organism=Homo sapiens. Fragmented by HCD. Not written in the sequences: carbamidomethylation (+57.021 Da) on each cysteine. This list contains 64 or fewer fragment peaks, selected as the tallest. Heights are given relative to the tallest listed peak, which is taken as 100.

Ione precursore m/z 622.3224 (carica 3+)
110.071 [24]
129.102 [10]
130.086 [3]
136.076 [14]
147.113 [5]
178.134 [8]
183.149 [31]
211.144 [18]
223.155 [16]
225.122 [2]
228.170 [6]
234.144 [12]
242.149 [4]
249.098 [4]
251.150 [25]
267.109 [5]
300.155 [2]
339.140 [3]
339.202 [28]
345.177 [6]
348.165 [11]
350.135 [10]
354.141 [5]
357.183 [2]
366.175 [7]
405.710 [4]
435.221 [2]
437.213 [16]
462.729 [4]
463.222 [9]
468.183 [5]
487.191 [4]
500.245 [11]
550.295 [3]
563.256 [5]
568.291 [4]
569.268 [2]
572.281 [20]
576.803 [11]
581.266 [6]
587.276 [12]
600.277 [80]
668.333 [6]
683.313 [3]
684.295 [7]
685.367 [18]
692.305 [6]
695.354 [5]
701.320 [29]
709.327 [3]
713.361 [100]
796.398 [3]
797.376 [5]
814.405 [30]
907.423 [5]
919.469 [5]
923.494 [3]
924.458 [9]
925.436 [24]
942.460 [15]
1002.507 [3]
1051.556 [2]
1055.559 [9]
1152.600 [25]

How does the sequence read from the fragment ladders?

Precursor neutral mass is 1863.945 Da (m/z 622.3224, charge state 3+).

The y ladder begins at 19.018 (water plus a proton) and is read from the C-terminus:
y1 147.113: +128.095 = K
y2 234.144: +87.031 = S
y4 500.245: +266.101 = tentatively E + H, order unknown
y5 587.276: +87.031 = S
y6 701.320: +114.044 = N
y7 814.405: +113.085 = L/I
y8 942.460: +128.055 = Q
y10 1152.600: +210.140 = tentatively L/I + P, order unknown
From the final y ion to the whole peptide (MH+): 712.35 = a gap, left open

b ions read from the N-terminal end; the starting point is a proton (1.007):
b2 251.150: +250.143 = tentatively H + L/I, order unknown
b3 366.175: +115.025 = D
b4 437.213: +71.038 = A
b5 600.277: +163.064 = Y
b6 713.361: +113.084 = L/I
b8 923.494: +210.133 = tentatively L/I + P, order unknown
b9 1051.556: +128.062 = Q

Reading, N- to C-terminus: [250.143]DAYL[210.133]QLNS[266.101]SK (unresolved stretches are given as masses). Read L as L or I.

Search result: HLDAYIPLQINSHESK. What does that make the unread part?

Gap 250.143 -> HL (250.143)
Gap 210.133 -> PL (210.137)
Gap 266.101 -> HE (266.102)
Total: 1863.948 Da calculated, 1863.945 Da from the precursor.

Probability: 99%
Labelled peaks: immonium H (110.071), y1-H2O (129.102), y1-NH3 (130.086), immonium Y (136.076), y1 (147.113), int(IP-CO) (183.149), int(IP) (211.144), a2 (223.155), y2 (234.144), int(LQ) (242.149), int(HE-H2O) (249.098), b2 (251.150), int(HE) (267.109), int(LDA) (300.155), int(NSH) (339.140), int(PLQ) (339.202), y3-H2O (345.177), b3-H2O (348.165), int(DAY) (350.135), int(SHE) (354.141), b6(2+) (357.183), b3 (366.175), b7(2+) (405.710), b4 (437.213), y8-H2O(2+) (462.729), y8-NH3(2+) (463.222), int(NSHE) (468.183), y4 (500.245), y10-NH3(2+) (568.291), y5-H2O (569.268), a5 (572.281), y10(2+) (576.803), y5 (587.276), b5 (600.277), y6-H2O (683.313), y6-NH3 (684.295), a6 (685.367), b6-H2O (695.354), y6 (701.320), b6 (713.361), y7-H2O (796.398), y7-NH3 (797.376), y7 (814.405), b8 (923.494), y8-H2O (924.458), y8-NH3 (925.436), y8 (942.460), b9 (1051.556), y10 (1152.600)